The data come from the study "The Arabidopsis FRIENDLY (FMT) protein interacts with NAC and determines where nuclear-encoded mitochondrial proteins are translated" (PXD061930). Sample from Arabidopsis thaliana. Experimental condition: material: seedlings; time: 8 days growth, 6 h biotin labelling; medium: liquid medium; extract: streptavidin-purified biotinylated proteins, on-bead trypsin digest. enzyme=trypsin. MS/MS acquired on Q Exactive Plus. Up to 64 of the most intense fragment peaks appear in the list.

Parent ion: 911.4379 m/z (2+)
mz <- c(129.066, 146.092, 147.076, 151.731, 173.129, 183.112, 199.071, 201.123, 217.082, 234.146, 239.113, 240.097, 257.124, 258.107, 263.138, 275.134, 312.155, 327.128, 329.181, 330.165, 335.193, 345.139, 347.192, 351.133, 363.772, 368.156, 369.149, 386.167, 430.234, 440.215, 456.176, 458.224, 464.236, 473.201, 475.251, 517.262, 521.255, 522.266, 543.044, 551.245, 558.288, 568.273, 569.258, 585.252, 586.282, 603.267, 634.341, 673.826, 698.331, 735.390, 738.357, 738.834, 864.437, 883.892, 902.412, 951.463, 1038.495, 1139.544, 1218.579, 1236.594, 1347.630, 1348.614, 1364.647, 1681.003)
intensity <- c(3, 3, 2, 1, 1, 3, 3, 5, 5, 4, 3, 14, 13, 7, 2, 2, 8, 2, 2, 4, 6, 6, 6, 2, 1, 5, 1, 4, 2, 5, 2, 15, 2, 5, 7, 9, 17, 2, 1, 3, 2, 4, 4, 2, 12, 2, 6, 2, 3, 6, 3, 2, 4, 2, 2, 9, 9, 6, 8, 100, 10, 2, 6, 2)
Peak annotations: 234.146 [y2 +SK], 335.193 [y3 +T], 464.236 [y4 +E], 521.255 [y5 +G], 634.341 [y6 +I], 735.390 [y7 +T], 864.437 [y8 +E], 951.463 [y9 +S], 1038.495 [y10 +S], 1139.544 [y11 +T], 1236.594 [y12 +P], 1364.647 [y13 +Q], 201.123 [b2 +LS], 330.165 [b3 +E], 458.224 [b4 +Q], 586.282 [b5 +Q], 1218.579 [y12-H2O], 1347.630 [y13-NH3], 673.826 [y13-H2O^2+], 183.112 [b2-H2O], 312.155 [b3-H2O], 440.215 [b4-H2O], 568.273 [b5-H2O], 569.258 [b5-NH3], 173.129 [a2], 558.288 [a5], 199.071 [int. SE-H2O], 217.082 [int. SE], 240.097 [int. EQ-H2O], 257.124 [int. QQ], 258.107 [int. EQ], 327.128 [int. SEQ-H2O], 345.139 [int. SEQ], 368.156 [int. EQQ-H2O], 386.167 [int. EQQ], 473.201 [int. SEQQ]
ID: LSEQQPTSSETIGETSK (99%)
Modifications: none | Chemical formula: C74H124N20O33 | Theoretical neutral mass: 1820.8640 Da | Error: -1.5 ppm | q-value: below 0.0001